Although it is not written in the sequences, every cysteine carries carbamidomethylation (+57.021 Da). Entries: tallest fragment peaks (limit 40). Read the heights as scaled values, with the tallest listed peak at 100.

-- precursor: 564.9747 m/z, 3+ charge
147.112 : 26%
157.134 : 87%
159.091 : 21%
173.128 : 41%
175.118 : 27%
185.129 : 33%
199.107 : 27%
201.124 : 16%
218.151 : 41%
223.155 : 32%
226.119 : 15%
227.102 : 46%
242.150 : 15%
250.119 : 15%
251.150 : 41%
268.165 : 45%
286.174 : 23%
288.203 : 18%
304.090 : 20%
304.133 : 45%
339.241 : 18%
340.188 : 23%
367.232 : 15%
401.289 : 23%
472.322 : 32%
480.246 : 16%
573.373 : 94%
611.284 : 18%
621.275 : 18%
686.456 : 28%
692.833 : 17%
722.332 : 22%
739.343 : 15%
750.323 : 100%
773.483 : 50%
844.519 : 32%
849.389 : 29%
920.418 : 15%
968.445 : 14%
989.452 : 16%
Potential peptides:
  RMFEGEVASLTAILR [very strong]
Modified residues: none
Error: -0.4 ppm
Intensity explained: 39%
Protein match: protein-ribulosamine 3-kinase (FN3KRP, Q0P592)
Position in protein: 50-64
Measured neutral mass: 1691.902 Da
Stretches of unproven order: R1-G5
Identified fragments:
147.112 : 26% [?]
157.134 : 87% [?]
159.091 : 21% [?]
173.128 : 41% [?]
175.118 : 27% [y1]
185.129 : 33% [?]
199.107 : 27% [?]
201.124 : 16% [?]
218.151 : 41% [?]
223.155 : 32% [?]
226.119 : 15% [?]
227.102 : 46% [?]
242.150 : 15% [?]
250.119 : 15% [?]
251.150 : 41% [?]
268.165 : 45% [?]
286.174 : 23% [?]
288.203 : 18% [y2]
304.090 : 20% [?]
304.133 : 45% [?]
339.241 : 18% [?]
340.188 : 23% [?]
367.232 : 15% [?]
401.289 : 23% [y3]
472.322 : 32% [y4]
480.246 : 16% [?]
573.373 : 94% [y5]
611.284 : 18% [?]
621.275 : 18% [b5]
686.456 : 28% [y6]
692.833 : 17% [?]
722.332 : 22% [?]
739.343 : 15% [?]
750.323 : 100% [b6]
773.483 : 50% [y7]
844.519 : 32% [y8]
849.389 : 29% [b7]
920.418 : 15% [b8]
968.445 : 14% [?]
989.452 : 16% [b9-18]
Probable second peptide in the scan: ALTVPELTQQMFDAK [z=3] - 147.112 (y1) | 185.129 (b2) | 218.151 (y2) | 286.174 (b3) | 480.246 (y4) | 611.284 (y5) | 739.343 (y6) | 968.445 (y8)

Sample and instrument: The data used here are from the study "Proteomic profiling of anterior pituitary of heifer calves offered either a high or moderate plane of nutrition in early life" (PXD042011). Derived from Bos taurus. Digested with trypsin. Instrument: Q Exactive HF, HCD.